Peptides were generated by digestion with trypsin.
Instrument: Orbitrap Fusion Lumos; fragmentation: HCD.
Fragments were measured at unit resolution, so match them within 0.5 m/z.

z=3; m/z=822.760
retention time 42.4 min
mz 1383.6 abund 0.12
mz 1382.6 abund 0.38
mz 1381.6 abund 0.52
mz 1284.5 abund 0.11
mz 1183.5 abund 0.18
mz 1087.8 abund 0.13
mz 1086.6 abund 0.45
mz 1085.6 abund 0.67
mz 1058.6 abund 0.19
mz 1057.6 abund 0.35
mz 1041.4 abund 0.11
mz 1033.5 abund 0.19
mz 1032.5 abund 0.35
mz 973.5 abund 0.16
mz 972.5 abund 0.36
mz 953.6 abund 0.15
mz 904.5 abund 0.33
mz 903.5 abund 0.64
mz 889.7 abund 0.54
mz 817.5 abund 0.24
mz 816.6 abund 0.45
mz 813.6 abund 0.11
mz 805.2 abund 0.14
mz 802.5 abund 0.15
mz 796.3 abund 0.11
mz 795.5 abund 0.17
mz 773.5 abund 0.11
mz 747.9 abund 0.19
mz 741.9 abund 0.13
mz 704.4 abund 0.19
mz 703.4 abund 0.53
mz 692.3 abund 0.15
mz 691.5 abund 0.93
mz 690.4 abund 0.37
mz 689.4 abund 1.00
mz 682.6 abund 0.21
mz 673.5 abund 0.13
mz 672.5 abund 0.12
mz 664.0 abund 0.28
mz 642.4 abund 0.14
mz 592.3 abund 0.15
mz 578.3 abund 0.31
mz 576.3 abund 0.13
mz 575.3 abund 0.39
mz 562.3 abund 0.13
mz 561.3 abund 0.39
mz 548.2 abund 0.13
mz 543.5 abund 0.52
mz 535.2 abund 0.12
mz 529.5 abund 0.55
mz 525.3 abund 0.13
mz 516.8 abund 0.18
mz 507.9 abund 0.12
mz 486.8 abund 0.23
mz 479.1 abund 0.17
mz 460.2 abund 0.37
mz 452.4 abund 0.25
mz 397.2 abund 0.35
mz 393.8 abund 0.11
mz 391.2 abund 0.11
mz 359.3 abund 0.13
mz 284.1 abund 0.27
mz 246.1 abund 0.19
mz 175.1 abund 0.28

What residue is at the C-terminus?
R = arginine.

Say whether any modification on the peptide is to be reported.
Yes (trioxidation on C13).

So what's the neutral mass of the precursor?
Result 2465.258 Da; calc: (m/z − 1.00728) × 3.

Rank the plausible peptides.
RYAGLKPGELPTC(+47.98)ESLKDTIAR 0.90

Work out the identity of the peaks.
175.1	y1
246.1	y2
359.3	y3
460.2	y4
575.3	y5
703.4	y6
816.6	y7
903.5	y8
452.4	y8++
1032.5	y9
516.8	y9++
1183.5	y10
1284.5	y11
1381.6	y12
691.5	y12++
747.9	y13++
889.7	y16++
953.6	y17++
391.2	b3
561.3	b5
689.4	b6
393.8	b7++
972.5	b9
486.8	b9++
1085.6	b10
543.5	b10++
642.4	b12++
479.1	b13+++
773.5	b14-H2O++
1057.6	a10
592.3	b11++ or y10++
562.3	b5 isotope
576.3	y5 isotope
690.4	b6 isotope
704.4	y6 isotope
817.5	y7 isotope
904.5	y8 isotope
973.5	b9 isotope
1033.5	y9 isotope
1086.6	b10 isotope
1382.6	y12 isotope

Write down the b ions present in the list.
b3, b5, b6, b7, b9, b10, b12 and b13.

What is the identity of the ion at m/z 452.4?
The ion at m/z 452.4 is y8++, corresponding to the last 8 residues (SLKDTIAR), charge 2+.

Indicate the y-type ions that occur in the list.
y1, y2, y3, y4, y5, y6, y7, y8, y9, y10, y11, y12, y13, y16 and y17.